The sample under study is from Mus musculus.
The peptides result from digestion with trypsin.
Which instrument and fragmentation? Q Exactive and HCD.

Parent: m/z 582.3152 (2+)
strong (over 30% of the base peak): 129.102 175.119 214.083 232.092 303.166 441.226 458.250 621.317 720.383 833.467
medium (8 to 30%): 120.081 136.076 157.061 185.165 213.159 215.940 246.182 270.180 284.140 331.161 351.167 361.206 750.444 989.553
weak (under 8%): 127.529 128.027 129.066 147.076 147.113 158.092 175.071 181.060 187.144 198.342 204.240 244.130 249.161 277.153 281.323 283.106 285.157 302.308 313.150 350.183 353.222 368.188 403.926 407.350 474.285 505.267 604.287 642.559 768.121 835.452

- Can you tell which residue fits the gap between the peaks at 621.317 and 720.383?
  Difference 99.066, in line with valine (V) (residue mass 99.068).

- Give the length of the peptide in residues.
  The peptide has 10 residues.

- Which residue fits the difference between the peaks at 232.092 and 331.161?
  Measured gap 99.069 versus residue mass 99.068: a match to valine (V).

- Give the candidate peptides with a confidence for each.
    SSGVIVYPWR | secure

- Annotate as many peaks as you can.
  - y_1, 175.119
- y_3, 458.250
- y_4, 621.317
- y_5, 720.383
- y_6, 833.467
- y_8, 989.553
- b_2, 175.071
- b_3, 232.092
- b_4, 331.161
- y_1-NH3, 158.092
- y_3-NH3, 441.226
- y_4-NH3, 604.287
- b_2-H2O, 157.061
- b_3-H2O, 214.083
- b_4-H2O, 313.150
- a_2, 147.076
- a_4, 303.166
- internal VI-CO, 185.165
- internal VI, 213.159
- internal SGV, 244.130
- internal GVI, 270.180
- internal PW, 284.140
- imm(Y), 136.076

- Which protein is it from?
  Mucin-2 (Fcgbpl1, E9PVG8), residues 700 to 709.

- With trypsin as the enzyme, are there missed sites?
  Missed sites: 0.